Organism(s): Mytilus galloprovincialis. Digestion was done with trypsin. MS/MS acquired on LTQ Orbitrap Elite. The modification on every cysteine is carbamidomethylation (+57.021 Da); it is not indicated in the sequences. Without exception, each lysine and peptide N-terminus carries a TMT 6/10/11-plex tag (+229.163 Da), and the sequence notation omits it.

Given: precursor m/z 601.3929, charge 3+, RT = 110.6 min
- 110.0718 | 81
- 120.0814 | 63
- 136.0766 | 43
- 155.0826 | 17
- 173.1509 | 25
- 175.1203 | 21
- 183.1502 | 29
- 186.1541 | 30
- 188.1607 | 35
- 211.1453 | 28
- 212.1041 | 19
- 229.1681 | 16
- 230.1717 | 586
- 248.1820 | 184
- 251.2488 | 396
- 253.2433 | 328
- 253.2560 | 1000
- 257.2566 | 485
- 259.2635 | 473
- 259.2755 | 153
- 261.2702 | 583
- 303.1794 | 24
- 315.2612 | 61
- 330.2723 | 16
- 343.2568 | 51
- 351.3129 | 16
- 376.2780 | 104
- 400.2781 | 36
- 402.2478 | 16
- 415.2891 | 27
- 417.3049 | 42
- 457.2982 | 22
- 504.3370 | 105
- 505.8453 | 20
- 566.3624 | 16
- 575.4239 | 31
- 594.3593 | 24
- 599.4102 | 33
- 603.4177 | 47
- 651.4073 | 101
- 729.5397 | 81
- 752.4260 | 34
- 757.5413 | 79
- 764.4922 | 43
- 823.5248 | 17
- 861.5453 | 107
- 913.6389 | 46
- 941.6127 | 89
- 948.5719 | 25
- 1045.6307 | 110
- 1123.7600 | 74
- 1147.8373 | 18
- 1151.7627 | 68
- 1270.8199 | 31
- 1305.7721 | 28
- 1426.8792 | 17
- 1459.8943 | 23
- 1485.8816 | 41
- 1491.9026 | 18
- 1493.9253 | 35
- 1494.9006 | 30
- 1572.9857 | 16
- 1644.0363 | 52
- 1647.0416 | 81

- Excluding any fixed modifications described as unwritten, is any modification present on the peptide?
  None.

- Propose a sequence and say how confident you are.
    IGKPSPLFQK (confidence 99%)

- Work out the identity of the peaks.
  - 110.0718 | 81 unassigned
- 120.0814 | 63 F immonium
- 136.0766 | 43 unassigned
- 155.0826 | 17 unassigned
- 173.1509 | 25 unassigned
- 175.1203 | 21 unassigned
- 183.1502 | 29 unassigned
- 186.1541 | 30 unassigned
- 188.1607 | 35 unassigned
- 211.1453 | 28 unassigned
- 212.1041 | 19 unassigned
- 229.1681 | 16 unassigned
- 230.1717 | 586 cleaved tag
- 248.1820 | 184 unassigned
- 251.2488 | 396 unassigned
- 253.2433 | 328 unassigned
- 253.2560 | 1000 unassigned
- 257.2566 | 485 unassigned
- 259.2635 | 473 unassigned
- 259.2755 | 153 unassigned
- 261.2702 | 583 unassigned
- 303.1794 | 24 unassigned
- 315.2612 | 61 a1
- 330.2723 | 16 unassigned
- 343.2568 | 51 b1
- 351.3129 | 16 unassigned
- 376.2780 | 104 y1
- 400.2781 | 36 b2
- 402.2478 | 16 unassigned
- 415.2891 | 27 unassigned
- 417.3049 | 42 unassigned
- 457.2982 | 22 unassigned
- 504.3370 | 105 y2
- 505.8453 | 20 unassigned
- 566.3624 | 16 unassigned
- 575.4239 | 31 unassigned
- 594.3593 | 24 unassigned
- 599.4102 | 33 unassigned
- 603.4177 | 47 unassigned
- 651.4073 | 101 y3
- 729.5397 | 81 a3
- 752.4260 | 34 unassigned
- 757.5413 | 79 b3
- 764.4922 | 43 y4
- 823.5248 | 17 unassigned
- 861.5453 | 107 y5
- 913.6389 | 46 unassigned
- 941.6127 | 89 unassigned
- 948.5719 | 25 y6
- 1045.6307 | 110 y7
- 1123.7600 | 74 a7
- 1147.8373 | 18 unassigned
- 1151.7627 | 68 b7
- 1270.8199 | 31 unassigned
- 1305.7721 | 28 unassigned
- 1426.8792 | 17 b9
- 1459.8943 | 23 unassigned
- 1485.8816 | 41 unassigned
- 1491.9026 | 18 unassigned
- 1493.9253 | 35 unassigned
- 1494.9006 | 30 unassigned
- 1572.9857 | 16 unassigned
- 1644.0363 | 52 unassigned
- 1647.0416 | 81 unassigned

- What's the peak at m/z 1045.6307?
  Peak at m/z 1045.6307, assigned y7: the last 7 residues (PSPLFQK), charge 1+.

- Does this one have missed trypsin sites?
  None present.